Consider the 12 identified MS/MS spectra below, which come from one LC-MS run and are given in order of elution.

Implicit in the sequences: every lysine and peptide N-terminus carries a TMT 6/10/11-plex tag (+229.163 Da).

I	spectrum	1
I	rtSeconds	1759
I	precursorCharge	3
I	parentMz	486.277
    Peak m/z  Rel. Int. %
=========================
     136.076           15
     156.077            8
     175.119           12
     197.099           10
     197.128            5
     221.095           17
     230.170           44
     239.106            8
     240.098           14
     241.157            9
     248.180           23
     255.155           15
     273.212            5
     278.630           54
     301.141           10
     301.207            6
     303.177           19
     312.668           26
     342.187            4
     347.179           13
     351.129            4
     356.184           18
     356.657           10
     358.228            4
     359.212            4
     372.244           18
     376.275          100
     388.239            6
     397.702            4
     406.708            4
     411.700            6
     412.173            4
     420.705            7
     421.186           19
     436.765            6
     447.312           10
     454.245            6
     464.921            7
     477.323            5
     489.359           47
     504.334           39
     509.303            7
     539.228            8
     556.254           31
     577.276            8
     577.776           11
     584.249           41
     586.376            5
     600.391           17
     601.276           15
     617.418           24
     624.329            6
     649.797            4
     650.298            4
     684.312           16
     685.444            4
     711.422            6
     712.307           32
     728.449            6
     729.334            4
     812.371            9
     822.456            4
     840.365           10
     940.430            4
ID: AAHDSELGAK
Confidence: firm
Alternative assignments: nothing close
Molecular formula: C57[13C]8H107N15[15N]2O20; Matched intensity: 40%; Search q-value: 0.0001
Annotated peaks: {"tag ion": 230.17, "b3++": 255.16, "a1+": 273.21, "b1+": 301.21, "b4++": 312.67, "b5-H2O++": 347.18, "b5++": 356.18, "b2+": 372.24, "y1+": 376.28, "b6-H2O++": 411.70, "b6++": 420.71, "y2+": 447.31, "y3+": 504.33, "b3+": 509.30, "y4-NH3+": 600.39, "y4+": 617.42, "b4+": 624.33, "y5-H2O+": 728.45}

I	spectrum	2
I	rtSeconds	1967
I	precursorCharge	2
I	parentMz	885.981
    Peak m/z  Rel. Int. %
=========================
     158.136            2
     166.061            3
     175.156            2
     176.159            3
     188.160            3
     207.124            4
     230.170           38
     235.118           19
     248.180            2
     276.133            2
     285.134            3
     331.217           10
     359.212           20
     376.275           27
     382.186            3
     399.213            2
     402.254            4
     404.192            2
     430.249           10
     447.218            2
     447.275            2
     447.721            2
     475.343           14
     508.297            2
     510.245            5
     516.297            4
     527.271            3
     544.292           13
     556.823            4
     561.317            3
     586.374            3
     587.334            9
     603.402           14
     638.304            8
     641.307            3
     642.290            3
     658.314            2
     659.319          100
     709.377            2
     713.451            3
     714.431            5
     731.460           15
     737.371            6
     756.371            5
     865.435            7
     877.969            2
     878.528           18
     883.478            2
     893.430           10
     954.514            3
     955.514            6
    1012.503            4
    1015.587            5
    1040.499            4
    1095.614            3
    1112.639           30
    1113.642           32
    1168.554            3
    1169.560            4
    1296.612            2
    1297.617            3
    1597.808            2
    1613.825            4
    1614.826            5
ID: EANDPHFQQVK
Confidence: firm
Alternative assignments: nothing close
Molecular formula: C73[13C]8H125N19[15N]2O23; Matched intensity: 87%; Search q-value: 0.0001
Annotated peaks: {"int PH-CO": 207.12, "tag ion": 230.17, "int PH": 235.12, "int FQ": 276.13, "int HF": 285.13, "a1+": 331.22, "b1+": 359.21, "y1+": 376.28, "int PHF": 382.19, "a2+": 402.25, "int FQQ": 404.19, "b2+": 430.25, "b6++": 447.22, "b6++ iso1": 447.72, "y2+": 475.34, "y6++": 508.30, "int PHFQ": 510.25, "a3+": 516.30, "b3+": 544.29, "y7++": 556.82, "y3-NH3+": 586.37, "y3+": 603.40, "int PHFQQ": 638.30, "b4-H2O+": 641.31, "b4-NH3+": 642.29, "b4+": 659.32, "y4-H2O+": 713.45, "y4-NH3+": 714.43, "y4+": 731.46, "int PHFQQV": 737.37, "b5+": 756.37, "a6+": 865.44, "y5+": 878.53, "b6+": 893.43, "a7+": 1012.50, "y6+": 1015.59, "b7+": 1040.50, "y7-NH3+": 1095.61, "y7+": 1112.64, "y7+ iso1": 1113.64, "b8+": 1168.55, "b9+": 1296.61}

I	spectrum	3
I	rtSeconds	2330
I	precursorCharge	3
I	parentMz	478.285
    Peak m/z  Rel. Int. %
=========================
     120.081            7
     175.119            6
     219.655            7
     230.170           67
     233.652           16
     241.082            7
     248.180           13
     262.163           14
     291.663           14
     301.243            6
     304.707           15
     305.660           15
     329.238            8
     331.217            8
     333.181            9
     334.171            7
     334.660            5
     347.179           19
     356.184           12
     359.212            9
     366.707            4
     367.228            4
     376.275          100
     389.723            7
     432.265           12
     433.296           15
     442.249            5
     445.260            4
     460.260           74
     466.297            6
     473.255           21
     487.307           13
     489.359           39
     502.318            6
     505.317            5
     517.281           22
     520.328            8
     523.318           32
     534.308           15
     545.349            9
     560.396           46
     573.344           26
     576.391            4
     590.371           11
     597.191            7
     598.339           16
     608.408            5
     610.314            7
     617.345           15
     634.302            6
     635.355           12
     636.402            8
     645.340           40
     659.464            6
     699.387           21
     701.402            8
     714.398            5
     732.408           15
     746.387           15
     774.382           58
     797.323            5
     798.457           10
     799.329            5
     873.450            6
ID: ETGQEVAIK
Confidence: firm
Alternative assignments: nothing close
Molecular formula: C57[13C]8H111N13[15N]2O20; Matched intensity: 51%; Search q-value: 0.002
Annotated peaks: {"tag ion": 230.17, "a1+": 331.22, "b1+": 359.21, "y1+": 376.28, "a2+": 432.27, "b2-H2O+": 442.25, "b2+": 460.26, "y2+": 489.36, "b3+": 517.28, "y3+": 560.40, "a4+": 617.35, "b4+": 645.34, "y4+": 659.46, "a5+": 746.39, "b5+": 774.38, "b6+": 873.45}

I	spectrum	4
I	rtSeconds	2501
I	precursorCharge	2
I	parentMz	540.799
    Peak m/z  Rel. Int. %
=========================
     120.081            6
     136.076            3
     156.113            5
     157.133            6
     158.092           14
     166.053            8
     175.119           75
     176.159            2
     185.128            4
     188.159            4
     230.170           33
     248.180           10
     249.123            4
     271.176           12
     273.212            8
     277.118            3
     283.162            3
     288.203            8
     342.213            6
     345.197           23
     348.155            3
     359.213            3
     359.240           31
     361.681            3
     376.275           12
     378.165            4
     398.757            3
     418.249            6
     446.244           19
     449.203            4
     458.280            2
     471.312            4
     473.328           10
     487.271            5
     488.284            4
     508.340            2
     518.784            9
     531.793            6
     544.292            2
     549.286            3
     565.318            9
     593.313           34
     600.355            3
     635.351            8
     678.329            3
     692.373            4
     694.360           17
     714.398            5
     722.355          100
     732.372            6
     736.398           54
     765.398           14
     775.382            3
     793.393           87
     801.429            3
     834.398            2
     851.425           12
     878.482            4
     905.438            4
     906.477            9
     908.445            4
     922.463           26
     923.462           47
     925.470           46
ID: DTFEAIR
Confidence: firm
Alternative assignments: nothing close
Molecular formula: C45[13C]4H78N11[15N]O15; Matched intensity: 70%; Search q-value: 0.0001
Annotated peaks: {"imm F": 120.08, "int AI-CO": 157.13, "y1-NH3+": 158.09, "y1+": 175.12, "int AI": 185.13, "tag ion": 230.17, "int TF": 249.12, "y2-NH3+": 271.18, "int FE": 277.12, "y2+": 288.20, "y3-NH3+": 342.21, "b1+": 345.20, "int FEA": 348.16, "y3+": 359.24, "int TFE": 378.17, "a2+": 418.25, "b2+": 446.24, "int TFEA": 449.20, "y4+": 488.28, "parent-H2O++": 531.79, "a3+": 565.32, "b3+": 593.31, "y5+": 635.35, "a4+": 694.36, "b4+": 722.36, "y6+": 736.40, "a5+": 765.40, "b5-H2O+": 775.38, "b5+": 793.39, "a6+": 878.48, "b6+": 906.48}

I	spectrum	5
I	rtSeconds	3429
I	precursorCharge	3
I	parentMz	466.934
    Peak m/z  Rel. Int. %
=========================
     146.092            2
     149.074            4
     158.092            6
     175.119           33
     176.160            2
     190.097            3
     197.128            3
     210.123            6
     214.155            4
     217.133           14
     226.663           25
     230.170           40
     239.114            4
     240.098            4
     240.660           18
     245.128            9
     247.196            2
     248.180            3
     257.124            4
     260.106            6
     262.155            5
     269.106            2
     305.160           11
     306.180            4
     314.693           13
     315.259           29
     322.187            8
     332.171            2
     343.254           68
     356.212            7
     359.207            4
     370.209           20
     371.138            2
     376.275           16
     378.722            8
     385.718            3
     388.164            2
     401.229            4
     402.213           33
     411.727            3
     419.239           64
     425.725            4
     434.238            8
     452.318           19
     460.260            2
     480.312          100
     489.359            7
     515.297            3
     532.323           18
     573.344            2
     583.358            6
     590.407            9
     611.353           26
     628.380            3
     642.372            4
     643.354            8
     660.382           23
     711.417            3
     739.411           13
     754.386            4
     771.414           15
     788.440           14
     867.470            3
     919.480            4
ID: IHMQQIPFR
Confidence: firm
Alternative assignments: nothing close
Molecular formula: C61[13C]4H104N17[15N]O14S; Matched intensity: 81%; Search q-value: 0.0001
Annotated peaks: {"y1-NH3+": 158.09, "y1+": 175.12, "y3++": 210.12, "int PF-CO": 217.13, "tag ion": 230.17, "b2++": 240.66, "int PF": 245.13, "int QQ": 257.12, "int MQ": 260.11, "int HM": 269.11, "y2-NH3+": 305.16, "b3++": 306.18, "a1+": 315.26, "y2+": 322.19, "b1+": 343.25, "b4++": 370.21, "int MQQ": 388.16, "y3-H2O+": 401.23, "y3-NH3+": 402.21, "y3+": 419.24, "b5-NH3++": 425.73, "b5++": 434.24, "a2+": 452.32, "b2+": 480.31, "y4-NH3+": 515.30, "y4+": 532.32, "a3+": 583.36, "b3+": 611.35, "y5-NH3+": 643.35, "y5+": 660.38, "a4+": 711.42, "b4+": 739.41, "y6-NH3+": 771.41, "y6+": 788.44, "b5+": 867.47, "y7+": 919.48}

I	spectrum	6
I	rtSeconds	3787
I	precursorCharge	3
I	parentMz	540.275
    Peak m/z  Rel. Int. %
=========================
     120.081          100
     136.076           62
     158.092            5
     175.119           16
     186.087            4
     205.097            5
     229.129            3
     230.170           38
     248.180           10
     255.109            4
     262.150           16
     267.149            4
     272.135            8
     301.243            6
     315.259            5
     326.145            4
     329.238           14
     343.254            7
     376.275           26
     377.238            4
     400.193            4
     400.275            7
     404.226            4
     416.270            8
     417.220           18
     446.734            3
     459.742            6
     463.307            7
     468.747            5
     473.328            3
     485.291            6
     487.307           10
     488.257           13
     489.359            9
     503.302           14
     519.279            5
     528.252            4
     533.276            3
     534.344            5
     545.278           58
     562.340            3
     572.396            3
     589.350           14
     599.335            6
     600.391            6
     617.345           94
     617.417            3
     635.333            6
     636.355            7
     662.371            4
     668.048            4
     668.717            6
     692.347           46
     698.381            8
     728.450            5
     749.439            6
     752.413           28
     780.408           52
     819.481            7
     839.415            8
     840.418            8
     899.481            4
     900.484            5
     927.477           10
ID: VSSNYFFGAGANR
Confidence: firm
Alternative assignments: nothing close
Molecular formula: C70[13C]4H108N19[15N]O21; Matched intensity: 75%; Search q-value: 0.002
Annotated peaks: {"imm F": 120.08, "imm Y": 136.08, "y1-NH3+": 158.09, "y1+": 175.12, "int AN": 186.09, "int FG": 205.10, "tag ion": 230.17, "y2-NH3+": 272.14, "a1+": 301.24, "b1+": 329.24, "y4-NH3+": 400.19, "b2+": 416.27, "y4+": 417.22, "b3-H2O+": 485.29, "y5+": 488.26, "b3+": 503.30, "y6-NH3+": 528.25, "y6+": 545.28, "a4+": 589.35, "b4-H2O+": 599.34, "b4+": 617.35, "y7+": 692.35, "a5+": 752.41, "b5+": 780.41, "y8+": 839.42, "y8+ iso1": 840.42, "a6+": 899.48, "a6+ iso1": 900.48, "b6+": 927.48}

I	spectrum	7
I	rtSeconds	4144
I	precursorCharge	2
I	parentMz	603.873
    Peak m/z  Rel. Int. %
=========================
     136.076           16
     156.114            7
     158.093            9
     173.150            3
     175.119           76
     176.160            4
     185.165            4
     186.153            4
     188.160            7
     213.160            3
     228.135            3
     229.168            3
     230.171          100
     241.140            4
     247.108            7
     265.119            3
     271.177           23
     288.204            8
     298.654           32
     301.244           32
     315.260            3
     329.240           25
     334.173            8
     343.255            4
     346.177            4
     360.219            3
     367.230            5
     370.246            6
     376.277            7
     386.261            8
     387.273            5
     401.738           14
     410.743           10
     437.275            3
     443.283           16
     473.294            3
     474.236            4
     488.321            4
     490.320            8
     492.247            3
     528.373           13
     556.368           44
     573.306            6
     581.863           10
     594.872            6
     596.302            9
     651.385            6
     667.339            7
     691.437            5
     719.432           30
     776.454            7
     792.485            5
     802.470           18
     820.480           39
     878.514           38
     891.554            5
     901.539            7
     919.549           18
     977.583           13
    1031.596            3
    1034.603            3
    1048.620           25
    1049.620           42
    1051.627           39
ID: VGGIYTVIR
Confidence: firm
Alternative assignments: nothing close
Molecular formula: C53[13C]4H96N13[15N]O14; Matched intensity: 65%; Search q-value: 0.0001
Annotated peaks: {"imm Y": 136.08, "y1-NH3+": 158.09, "y1+": 175.12, "int VI-CO": 185.17, "int VI": 213.16, "int GGI": 228.14, "tag ion": 230.17, "int YT-H2O": 247.11, "int YT": 265.12, "y2-NH3+": 271.18, "y2+": 288.20, "a1+": 301.24, "b1+": 329.24, "y3-NH3+": 370.25, "b2+": 386.26, "y3+": 387.27, "b3+": 443.28, "y4+": 488.32, "a4+": 528.37, "b4+": 556.37, "parent-H2O++": 594.87, "y5+": 651.39, "a5+": 691.44, "b5+": 719.43, "a6+": 792.49, "b6-H2O+": 802.47, "b6+": 820.48, "y8+": 878.51, "a7+": 891.55, "b7-H2O+": 901.54, "b7+": 919.55}

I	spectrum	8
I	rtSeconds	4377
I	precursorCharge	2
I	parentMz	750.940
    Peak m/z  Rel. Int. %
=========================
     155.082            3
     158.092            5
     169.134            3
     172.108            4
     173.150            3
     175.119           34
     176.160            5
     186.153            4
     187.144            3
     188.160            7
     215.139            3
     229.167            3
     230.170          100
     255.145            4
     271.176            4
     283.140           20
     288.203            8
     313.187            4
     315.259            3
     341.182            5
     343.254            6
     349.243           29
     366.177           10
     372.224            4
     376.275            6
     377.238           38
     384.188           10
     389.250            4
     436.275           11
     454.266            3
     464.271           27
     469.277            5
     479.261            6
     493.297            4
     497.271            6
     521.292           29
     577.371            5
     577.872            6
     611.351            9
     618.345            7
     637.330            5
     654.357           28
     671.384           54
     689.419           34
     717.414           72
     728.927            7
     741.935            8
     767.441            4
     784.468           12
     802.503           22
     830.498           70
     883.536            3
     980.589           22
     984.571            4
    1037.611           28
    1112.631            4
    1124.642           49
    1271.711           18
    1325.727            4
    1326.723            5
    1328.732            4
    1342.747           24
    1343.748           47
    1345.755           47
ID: FSGPVIPGQTLR
Confidence: firm
Alternative assignments: nothing close
Molecular formula: C66[13C]4H114N17[15N]O18; Matched intensity: 75%; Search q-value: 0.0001
Annotated peaks: {"int GP": 155.08, "y1-NH3+": 158.09, "y1+": 175.12, "int TL-CO": 187.14, "int TL": 215.14, "tag ion": 230.17, "y2-NH3+": 271.18, "int PGQ": 283.14, "y2+": 288.20, "int SGPV": 341.18, "a1+": 349.24, "y3-NH3+": 372.22, "b1+": 377.24, "int PGQT": 384.19, "y3+": 389.25, "a2+": 436.28, "b2+": 464.27, "a3+": 493.30, "int PGQTL": 497.27, "b3+": 521.29, "b4+": 618.35, "y6-NH3+": 654.36, "y6+": 671.38, "a5+": 689.42, "b5+": 717.41, "parent-H2O++": 741.94, "y7-NH3+": 767.44, "y7+": 784.47, "a6+": 802.50, "b6+": 830.50, "y8+": 883.54, "y9+": 980.59, "b8+": 984.57, "y10+": 1037.61, "b9+": 1112.63, "y11+": 1124.64}

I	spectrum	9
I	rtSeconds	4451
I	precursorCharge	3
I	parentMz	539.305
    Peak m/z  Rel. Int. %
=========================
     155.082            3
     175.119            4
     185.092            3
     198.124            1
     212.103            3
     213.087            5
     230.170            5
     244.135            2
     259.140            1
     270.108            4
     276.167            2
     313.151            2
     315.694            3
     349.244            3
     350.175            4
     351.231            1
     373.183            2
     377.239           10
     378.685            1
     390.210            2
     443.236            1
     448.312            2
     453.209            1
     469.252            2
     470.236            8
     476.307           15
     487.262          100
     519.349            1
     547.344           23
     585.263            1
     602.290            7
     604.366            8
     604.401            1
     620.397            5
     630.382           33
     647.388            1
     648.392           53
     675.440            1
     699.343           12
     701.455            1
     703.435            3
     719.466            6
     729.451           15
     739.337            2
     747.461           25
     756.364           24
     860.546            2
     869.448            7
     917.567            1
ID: FVATVIGPDPNTR
Confidence: firm
Alternative assignments: nothing close
Molecular formula: C70[13C]4H119N18[15N]O21; Matched intensity: 95%; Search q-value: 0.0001
Annotated peaks: {"int GP": 155.08, "y1+": 175.12, "int PD-CO": 185.09, "int PN": 212.10, "int PD": 213.09, "tag ion": 230.17, "y4++": 244.14, "y2-NH3+": 259.14, "int GPD": 270.11, "y2+": 276.17, "int PNT": 313.15, "a1+": 349.24, "y6++": 350.18, "y3-NH3+": 373.18, "b1+": 377.24, "y7++": 378.69, "y3+": 390.21, "a2+": 448.31, "y4-H2O+": 469.25, "y4-NH3+": 470.24, "b2+": 476.31, "y4+": 487.26, "a3+": 519.35, "b3+": 547.34, "y5-NH3+": 585.26, "y5+": 602.29, "a4+": 620.40, "b4-H2O+": 630.38, "b4+": 648.39, "y6+": 699.34, "a5+": 719.47, "b5-H2O+": 729.45, "y7-NH3+": 739.34, "b5+": 747.46, "y7+": 756.36, "b6+": 860.55, "y8+": 869.45, "b7+": 917.57}

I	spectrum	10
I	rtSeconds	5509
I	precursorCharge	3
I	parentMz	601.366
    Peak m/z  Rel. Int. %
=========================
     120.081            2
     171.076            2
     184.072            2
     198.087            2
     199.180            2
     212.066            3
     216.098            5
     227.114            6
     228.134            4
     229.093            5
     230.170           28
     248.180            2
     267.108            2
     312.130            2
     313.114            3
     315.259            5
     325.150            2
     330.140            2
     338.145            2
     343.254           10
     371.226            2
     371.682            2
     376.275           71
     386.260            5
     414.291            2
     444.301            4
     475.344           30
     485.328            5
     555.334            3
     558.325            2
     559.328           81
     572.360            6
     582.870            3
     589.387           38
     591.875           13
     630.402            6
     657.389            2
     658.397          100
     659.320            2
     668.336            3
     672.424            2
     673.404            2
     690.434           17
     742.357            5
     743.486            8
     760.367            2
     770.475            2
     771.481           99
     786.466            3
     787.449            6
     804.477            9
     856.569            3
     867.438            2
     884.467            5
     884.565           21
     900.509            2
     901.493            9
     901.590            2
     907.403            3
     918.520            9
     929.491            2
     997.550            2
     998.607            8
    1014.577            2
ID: ITDVLLNNTNVK
Confidence: firm
Alternative assignments: nothing close
Molecular formula: C74[13C]8H142N18[15N]2O24; Matched intensity: 86%; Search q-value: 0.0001
Annotated peaks: {"int NT-H2O": 198.09, "int NT": 216.10, "int LN": 228.13, "int NN": 229.09, "tag ion": 230.17, "int NNT-H2O": 312.13, "a1+": 315.26, "int NNT": 330.14, "b1+": 343.25, "y1+": 376.28, "b2+": 444.30, "y2+": 475.34, "b3+": 559.33, "y3-NH3+": 572.36, "y3+": 589.39, "a4+": 630.40, "b4+": 658.40, "y4-H2O+": 672.42, "y4-NH3+": 673.40, "y4+": 690.43, "a5+": 743.49, "b5+": 771.48, "y5-H2O+": 786.47, "y5-NH3+": 787.45, "y5+": 804.48, "a6+": 856.57, "b6+": 884.57, "y6-H2O+": 900.51, "y6-NH3+": 901.49, "y6+": 918.52, "b7+": 998.61, "y7-NH3+": 1014.58}

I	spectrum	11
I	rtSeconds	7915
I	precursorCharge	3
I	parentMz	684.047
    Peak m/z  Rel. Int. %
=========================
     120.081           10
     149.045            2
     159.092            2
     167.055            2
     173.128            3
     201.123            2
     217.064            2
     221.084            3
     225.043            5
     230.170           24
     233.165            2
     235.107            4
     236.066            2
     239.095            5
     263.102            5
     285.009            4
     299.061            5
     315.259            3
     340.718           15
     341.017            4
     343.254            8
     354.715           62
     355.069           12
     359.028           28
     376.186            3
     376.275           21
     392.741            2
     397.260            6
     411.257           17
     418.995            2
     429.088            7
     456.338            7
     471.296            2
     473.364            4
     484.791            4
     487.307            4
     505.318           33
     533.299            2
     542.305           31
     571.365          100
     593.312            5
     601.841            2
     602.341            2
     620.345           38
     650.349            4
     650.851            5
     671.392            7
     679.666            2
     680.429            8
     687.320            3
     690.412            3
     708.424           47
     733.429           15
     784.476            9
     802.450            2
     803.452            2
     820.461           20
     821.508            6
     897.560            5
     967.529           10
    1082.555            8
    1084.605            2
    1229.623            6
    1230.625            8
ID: LLDHLFDFSIDEK
Confidence: firm
Alternative assignments: nothing close
Molecular formula: C90[13C]8H150N18[15N]2O27; Matched intensity: 77%; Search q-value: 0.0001
Annotated peaks: {"imm F": 120.08, "int SI-CO": 173.13, "int SI": 201.12, "tag ion": 230.17, "int FS": 235.11, "int FD": 263.10, "a1+": 315.26, "b1+": 343.25, "b4++": 354.72, "int LFD": 376.19, "y1+": 376.28, "b5++": 411.26, "b2+": 456.34, "b6++": 484.79, "y2-H2O+": 487.31, "y2+": 505.32, "b7-H2O++": 533.30, "b7++": 542.31, "b3+": 571.37, "y3+": 620.35, "b9-H2O++": 650.35, "b9-H2O++ iso1": 650.85, "a4+": 680.43, "b4-H2O+": 690.41, "b4+": 708.42, "y4+": 733.43, "y5-H2O+": 802.45, "y5+": 820.46, "b5+": 821.51, "y6+": 967.53, "y7+": 1082.56, "y8+": 1229.62, "y8+ iso1": 1230.63}

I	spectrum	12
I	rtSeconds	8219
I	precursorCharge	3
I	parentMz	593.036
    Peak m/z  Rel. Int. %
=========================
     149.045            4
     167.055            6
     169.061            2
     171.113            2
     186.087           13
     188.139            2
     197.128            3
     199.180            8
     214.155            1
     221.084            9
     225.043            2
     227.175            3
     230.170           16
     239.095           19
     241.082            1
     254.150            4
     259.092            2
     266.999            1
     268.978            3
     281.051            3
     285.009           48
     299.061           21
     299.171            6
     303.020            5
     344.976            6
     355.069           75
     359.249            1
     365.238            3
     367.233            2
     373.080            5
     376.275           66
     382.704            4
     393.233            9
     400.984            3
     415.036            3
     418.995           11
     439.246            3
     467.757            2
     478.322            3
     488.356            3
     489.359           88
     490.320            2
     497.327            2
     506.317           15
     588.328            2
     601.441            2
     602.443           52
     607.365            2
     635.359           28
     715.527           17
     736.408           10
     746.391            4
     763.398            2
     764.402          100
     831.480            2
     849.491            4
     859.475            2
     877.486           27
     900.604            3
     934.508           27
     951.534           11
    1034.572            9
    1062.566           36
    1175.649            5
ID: YIEELGQLLIK
Confidence: firm
Alternative assignments: nothing close
Molecular formula: C78[13C]8H143N15[15N]2O22; Matched intensity: 67%; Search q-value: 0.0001
Annotated peaks: {"int LG": 171.11, "int GQ": 186.09, "int LL-CO": 199.18, "int LL": 227.18, "tag ion": 230.17, "int EE-H2O": 241.08, "int EE": 259.09, "int LGQ": 299.17, "y1-NH3+": 359.25, "a1+": 365.24, "y1+": 376.28, "b1+": 393.23, "a2+": 478.32, "y2+": 489.36, "b2+": 506.32, "y3+": 602.44, "a3+": 607.37, "b3+": 635.36, "y4+": 715.53, "a4+": 736.41, "b4-H2O+": 746.39, "b4+": 764.40, "a5+": 849.49, "b5-H2O+": 859.48, "b5+": 877.49, "y6+": 900.60, "b6+": 934.51, "a7+": 1034.57, "b7+": 1062.57, "b8+": 1175.65}

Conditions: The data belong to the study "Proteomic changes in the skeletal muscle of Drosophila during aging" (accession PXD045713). Taxonomy: Drosophila melanogaster. Recorded for this sample: run type: fraction series; strain: w1118; material: thorax (skeletal muscle), male; mixed conditions: age 1 week and 8 weeks; fraction: 6. The enzyme used for digestion was trypsin. The spectra come from Orbitrap Fusion, and fragmentation was by HCD.